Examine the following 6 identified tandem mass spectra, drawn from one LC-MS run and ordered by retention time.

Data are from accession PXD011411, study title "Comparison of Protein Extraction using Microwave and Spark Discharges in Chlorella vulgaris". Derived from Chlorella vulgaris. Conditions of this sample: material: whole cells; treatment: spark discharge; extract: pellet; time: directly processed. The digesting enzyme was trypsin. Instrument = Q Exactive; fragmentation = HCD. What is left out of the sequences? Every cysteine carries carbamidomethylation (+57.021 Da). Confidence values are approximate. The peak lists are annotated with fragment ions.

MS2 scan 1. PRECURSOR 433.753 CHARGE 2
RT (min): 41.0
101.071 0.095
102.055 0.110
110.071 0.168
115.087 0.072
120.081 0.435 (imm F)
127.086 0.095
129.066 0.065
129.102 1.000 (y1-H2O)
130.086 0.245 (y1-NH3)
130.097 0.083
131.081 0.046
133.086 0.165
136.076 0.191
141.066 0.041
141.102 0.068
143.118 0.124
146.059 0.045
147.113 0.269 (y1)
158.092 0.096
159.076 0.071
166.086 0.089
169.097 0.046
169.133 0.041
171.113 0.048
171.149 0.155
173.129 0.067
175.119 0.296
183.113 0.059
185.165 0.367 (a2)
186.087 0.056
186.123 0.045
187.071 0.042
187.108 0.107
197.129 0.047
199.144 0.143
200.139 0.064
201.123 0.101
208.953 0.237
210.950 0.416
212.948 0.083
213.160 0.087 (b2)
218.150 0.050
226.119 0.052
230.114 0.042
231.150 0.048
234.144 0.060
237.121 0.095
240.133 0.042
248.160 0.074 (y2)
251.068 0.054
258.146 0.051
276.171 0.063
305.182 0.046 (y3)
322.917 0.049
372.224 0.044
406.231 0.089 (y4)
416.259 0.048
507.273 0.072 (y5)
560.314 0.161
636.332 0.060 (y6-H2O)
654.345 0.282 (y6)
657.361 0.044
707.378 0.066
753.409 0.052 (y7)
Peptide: LVFTTGTK (confidence 99%)

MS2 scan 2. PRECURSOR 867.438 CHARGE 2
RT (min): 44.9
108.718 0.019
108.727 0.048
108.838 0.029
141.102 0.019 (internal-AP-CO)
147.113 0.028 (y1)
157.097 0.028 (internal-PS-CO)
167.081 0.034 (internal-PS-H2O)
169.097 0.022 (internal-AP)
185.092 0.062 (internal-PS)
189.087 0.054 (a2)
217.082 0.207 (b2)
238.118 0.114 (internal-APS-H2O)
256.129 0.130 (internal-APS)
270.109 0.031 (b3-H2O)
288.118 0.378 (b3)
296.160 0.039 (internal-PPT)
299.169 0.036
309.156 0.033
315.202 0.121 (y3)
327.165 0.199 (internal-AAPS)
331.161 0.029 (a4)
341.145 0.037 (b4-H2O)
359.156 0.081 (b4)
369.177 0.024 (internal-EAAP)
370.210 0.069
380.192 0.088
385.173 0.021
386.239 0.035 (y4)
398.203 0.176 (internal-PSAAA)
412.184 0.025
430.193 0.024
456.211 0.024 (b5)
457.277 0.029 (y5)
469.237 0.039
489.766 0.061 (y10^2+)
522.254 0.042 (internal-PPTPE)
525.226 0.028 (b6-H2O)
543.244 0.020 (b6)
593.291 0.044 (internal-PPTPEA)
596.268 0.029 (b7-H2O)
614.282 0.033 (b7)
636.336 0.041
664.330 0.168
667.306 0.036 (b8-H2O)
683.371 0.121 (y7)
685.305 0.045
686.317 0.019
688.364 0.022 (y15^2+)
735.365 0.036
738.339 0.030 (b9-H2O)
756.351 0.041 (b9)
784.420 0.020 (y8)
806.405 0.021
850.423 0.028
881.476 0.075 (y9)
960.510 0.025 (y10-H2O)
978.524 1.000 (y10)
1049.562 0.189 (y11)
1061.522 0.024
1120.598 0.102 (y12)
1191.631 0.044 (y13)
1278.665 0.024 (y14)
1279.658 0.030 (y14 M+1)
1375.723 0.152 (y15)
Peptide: SEAAPSAAAPPTPEAAPAK (confidence 99%)

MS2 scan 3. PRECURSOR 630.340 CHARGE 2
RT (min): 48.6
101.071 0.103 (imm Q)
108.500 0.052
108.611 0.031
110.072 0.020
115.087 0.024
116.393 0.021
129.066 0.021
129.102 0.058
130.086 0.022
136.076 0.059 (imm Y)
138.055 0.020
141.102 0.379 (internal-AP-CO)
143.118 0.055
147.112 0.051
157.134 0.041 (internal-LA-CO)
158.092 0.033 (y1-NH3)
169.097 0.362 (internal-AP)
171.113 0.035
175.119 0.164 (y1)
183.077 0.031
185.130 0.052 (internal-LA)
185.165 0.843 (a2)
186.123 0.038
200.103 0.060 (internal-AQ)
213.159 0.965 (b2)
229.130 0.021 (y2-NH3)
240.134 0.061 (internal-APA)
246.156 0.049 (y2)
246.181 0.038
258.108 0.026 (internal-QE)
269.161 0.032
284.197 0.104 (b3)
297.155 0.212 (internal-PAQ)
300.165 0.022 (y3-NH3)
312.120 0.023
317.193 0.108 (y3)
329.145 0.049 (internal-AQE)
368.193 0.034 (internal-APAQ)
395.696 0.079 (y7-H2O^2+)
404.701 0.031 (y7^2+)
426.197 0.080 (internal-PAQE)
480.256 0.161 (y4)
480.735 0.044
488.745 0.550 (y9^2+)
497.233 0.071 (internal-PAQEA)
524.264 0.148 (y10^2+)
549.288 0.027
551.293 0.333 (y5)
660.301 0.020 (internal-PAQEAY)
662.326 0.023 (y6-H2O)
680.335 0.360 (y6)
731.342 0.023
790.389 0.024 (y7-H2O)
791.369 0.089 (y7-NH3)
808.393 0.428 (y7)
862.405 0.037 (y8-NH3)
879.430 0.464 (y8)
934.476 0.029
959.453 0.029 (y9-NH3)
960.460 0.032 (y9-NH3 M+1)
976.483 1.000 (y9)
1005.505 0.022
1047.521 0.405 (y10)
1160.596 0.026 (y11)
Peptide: VLAPAQEAYAAR (confidence 99%)

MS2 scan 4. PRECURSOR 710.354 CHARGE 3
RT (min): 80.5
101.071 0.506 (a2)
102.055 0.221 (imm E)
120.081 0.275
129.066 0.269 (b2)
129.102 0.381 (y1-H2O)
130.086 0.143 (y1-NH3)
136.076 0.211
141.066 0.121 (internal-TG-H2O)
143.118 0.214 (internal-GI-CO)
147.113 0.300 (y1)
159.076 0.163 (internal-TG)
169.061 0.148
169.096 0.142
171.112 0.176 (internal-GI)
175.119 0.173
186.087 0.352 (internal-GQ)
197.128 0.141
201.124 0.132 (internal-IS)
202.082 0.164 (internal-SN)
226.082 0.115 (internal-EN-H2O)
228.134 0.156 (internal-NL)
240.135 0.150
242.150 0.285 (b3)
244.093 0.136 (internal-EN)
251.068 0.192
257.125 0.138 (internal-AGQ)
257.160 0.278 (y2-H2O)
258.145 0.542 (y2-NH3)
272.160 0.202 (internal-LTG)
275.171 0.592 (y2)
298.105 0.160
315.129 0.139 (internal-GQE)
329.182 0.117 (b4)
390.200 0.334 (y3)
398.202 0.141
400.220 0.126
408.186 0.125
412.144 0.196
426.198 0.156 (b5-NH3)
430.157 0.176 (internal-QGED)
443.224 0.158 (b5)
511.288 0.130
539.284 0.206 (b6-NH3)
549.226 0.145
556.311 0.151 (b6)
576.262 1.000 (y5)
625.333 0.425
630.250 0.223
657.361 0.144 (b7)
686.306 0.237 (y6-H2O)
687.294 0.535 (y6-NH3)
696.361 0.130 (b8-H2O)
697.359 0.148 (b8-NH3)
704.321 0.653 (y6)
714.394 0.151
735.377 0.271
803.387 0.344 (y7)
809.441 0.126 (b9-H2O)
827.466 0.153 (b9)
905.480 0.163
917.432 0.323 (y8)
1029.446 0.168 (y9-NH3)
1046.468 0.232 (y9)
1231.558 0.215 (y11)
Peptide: AGISNLTGLAGQENVQGEDQK (confidence 99%)

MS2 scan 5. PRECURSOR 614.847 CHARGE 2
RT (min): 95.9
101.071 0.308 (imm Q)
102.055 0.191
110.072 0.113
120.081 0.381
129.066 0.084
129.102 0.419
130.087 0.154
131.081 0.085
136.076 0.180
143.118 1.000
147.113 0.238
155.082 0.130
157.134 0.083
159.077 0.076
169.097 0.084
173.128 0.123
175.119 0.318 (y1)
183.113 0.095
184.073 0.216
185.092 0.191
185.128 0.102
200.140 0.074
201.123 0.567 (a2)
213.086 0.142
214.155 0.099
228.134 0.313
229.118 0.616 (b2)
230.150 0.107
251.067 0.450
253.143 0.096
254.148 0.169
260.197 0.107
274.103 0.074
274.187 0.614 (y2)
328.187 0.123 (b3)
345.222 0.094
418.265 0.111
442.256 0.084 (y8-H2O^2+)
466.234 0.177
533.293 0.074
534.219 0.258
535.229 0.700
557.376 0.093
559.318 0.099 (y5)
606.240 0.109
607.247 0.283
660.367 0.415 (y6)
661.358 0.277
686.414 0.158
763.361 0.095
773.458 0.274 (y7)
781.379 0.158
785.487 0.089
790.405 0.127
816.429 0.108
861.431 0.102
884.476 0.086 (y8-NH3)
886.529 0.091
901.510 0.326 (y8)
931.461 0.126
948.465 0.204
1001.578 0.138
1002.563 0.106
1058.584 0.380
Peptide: DLVQITAVDVR (confidence 99%)

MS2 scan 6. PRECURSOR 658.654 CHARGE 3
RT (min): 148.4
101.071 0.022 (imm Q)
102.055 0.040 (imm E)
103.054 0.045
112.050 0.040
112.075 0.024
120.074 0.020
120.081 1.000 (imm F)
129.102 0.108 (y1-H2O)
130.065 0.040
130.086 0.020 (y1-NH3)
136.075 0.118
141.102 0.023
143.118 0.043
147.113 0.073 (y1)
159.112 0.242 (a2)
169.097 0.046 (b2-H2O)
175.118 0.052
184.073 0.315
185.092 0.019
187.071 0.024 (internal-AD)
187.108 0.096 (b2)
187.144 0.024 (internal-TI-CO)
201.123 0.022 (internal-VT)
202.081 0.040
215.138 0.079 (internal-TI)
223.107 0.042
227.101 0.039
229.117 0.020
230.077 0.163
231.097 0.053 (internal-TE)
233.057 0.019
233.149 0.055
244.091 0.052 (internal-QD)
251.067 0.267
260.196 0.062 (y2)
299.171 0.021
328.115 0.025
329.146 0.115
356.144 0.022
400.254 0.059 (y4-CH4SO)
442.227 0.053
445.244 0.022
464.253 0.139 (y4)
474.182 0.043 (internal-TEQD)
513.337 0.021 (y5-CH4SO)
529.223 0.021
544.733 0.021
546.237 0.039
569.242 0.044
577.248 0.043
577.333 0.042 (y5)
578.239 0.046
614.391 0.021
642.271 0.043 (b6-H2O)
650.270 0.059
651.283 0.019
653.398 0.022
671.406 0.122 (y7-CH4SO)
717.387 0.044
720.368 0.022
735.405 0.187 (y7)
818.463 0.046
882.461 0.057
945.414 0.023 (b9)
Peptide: SVTEQDVADFFGTIGM(+15.99)IK (confidence 90%)